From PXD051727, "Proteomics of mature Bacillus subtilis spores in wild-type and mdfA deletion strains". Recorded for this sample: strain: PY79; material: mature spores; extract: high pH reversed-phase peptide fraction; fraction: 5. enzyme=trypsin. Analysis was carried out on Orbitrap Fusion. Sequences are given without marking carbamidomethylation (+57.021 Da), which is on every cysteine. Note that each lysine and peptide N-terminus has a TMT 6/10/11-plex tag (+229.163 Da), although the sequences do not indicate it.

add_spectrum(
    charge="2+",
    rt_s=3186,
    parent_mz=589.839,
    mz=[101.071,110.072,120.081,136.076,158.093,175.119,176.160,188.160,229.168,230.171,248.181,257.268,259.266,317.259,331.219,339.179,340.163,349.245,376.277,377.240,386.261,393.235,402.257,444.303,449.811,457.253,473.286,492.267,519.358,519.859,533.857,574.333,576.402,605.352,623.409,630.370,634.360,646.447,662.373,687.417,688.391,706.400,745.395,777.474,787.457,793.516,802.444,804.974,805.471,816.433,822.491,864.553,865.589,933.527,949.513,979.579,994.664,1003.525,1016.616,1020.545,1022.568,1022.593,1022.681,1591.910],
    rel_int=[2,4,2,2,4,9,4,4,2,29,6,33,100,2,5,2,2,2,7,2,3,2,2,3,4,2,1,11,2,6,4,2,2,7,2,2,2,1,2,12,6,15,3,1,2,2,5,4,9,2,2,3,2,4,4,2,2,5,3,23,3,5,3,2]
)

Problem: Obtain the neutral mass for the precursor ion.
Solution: 1177.663 Da, the result of (m/z minus 1.00728) times 2.

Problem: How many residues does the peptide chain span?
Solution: The peptide is 8 residues long.

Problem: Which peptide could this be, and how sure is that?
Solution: FDLTVQAR
Assignment confidence: high, 99%

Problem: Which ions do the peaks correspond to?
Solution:
230.171 cleaved tag
706.400 b4
687.417 y6
492.267 b2
175.119 y1
805.471 b5
605.352 b3
688.391 b4-H2O
802.444 y7
158.093 y1-NH3
933.527 b6
377.240 b1
574.333 y5
787.457 b5-H2O
349.245 a1
120.081 immonium F
101.071 immonium Q
777.474 a5
473.286 y4

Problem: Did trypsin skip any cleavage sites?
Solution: None present.

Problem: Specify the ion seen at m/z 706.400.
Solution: m/z 706.400: b4, the first 4 residues (FDLT), charge 1+.